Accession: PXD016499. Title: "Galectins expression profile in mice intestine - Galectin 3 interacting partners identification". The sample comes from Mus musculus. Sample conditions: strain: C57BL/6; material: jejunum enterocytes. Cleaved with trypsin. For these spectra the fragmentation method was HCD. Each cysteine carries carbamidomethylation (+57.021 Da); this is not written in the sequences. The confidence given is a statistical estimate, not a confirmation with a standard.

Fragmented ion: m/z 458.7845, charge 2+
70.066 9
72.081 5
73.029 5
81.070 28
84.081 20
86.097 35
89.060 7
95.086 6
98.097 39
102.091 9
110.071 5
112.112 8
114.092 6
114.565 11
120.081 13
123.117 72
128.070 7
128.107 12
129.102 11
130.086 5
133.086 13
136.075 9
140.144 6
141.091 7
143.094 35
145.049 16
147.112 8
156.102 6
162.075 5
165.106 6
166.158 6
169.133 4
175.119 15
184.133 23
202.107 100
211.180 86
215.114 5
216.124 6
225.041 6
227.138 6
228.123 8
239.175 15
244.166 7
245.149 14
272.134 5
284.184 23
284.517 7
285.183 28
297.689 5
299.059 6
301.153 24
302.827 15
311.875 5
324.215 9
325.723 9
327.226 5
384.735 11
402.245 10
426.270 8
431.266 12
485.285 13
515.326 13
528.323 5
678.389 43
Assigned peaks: 175.119 (y1); 678.389 (y5); 239.175 (b2); 402.245 (b3); 515.326 (b4); 272.134 (y2-17); 112.112 (a1); 211.180 (a2); 72.081 (V immonium); 86.097 (L/I immonium); 136.075 (Y immonium)
Assignment: [Delta:H(2)C(2)]-LVYILNR, 30%